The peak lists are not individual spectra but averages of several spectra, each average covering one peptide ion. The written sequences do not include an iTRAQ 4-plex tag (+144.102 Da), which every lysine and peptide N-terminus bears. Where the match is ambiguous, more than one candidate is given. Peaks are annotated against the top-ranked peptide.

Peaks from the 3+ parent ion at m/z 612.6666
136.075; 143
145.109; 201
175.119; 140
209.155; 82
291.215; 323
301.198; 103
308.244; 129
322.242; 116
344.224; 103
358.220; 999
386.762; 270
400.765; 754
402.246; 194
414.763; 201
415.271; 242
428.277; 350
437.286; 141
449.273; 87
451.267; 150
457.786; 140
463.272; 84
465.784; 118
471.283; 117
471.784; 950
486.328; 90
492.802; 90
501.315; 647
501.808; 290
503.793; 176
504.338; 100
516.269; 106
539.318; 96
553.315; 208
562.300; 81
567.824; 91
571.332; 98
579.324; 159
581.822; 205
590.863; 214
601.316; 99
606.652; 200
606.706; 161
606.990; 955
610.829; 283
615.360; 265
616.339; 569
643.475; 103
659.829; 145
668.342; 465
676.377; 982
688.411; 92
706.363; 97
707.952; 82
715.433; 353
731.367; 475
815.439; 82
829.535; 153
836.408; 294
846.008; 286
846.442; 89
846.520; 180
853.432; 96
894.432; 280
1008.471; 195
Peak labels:
- Imm-Y, 136.075
- cleaved tag, 145.109
- y1, 175.119
- b3++, 301.198
- b4++, 358.220
- y3, 402.246
- b5++, 414.763
- b6-NH3++, 463.272
- b6++, 471.784
- b2-H2O, 486.328
- y4, 501.315
- b2, 504.338
- b7++, 553.315
- precursor-NH3+++, 606.990
- b8++, 610.829
- y5, 616.339
- b9-NH3++, 659.829
- b9++, 668.342
- b4, 715.433
- y6, 731.367
- y7, 894.432
- y8, 1008.471
Leading candidate: SKPNINYDDVLNR
How sure: confident, 99%
Modified residues: only the fixed ones; Matched intensity: 49%; Order not shown by the fragments: S1-K2, L11-N12

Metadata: Organism(s): Plasmodium falciparum. The fragmentation method was HCD.